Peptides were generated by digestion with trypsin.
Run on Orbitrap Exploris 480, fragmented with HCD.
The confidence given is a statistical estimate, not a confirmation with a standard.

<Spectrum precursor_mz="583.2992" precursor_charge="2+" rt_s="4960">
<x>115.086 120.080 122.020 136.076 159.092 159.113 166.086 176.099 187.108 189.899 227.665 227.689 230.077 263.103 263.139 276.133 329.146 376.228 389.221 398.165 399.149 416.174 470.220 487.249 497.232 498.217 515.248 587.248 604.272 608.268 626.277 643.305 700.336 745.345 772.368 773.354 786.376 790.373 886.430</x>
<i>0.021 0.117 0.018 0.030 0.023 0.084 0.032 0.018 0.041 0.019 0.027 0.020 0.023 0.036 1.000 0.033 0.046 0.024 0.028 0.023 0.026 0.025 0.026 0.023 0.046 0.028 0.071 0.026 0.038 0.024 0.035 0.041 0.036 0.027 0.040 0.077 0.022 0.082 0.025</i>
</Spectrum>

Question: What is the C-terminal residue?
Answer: Phenylalanine [F].

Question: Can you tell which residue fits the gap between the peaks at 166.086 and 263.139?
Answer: Observed difference: 97.053. Matching residue: proline (P). Residue mass: 97.053.

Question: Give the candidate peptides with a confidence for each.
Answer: SVDNVQFLPF, firm, 99%

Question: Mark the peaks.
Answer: 120.080 [imm F]; 159.113 [a2]; 166.086 [y1]; 187.108 [b2]; 230.077 [DN internal]; 263.139 [y2]; 276.133 [QF internal]; 329.146 [VDN internal]; 389.221 [QFL internal]; 398.165 [b4-H2O]; 399.149 [b4-NH3]; 416.174 [b4]; 487.249 [a5]; 497.232 [b5-H2O]; 498.217 [b5-NH3]; 515.248 [b5]; 626.277 [b6-NH3]; 643.305 [b6]; 772.368 [b7-H2O]; 790.373 [b7]; 886.430 [b8-NH3]

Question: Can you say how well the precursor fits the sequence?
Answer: The calculated m/z comes out at 583.2980, for an error of +2.0 ppm.

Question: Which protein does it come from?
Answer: Sugar transporter SWEET1 (SLC50A1, Q9BRV3), residues 38 to 47.

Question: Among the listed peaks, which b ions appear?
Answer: b2, b4, b5, b6 and b7.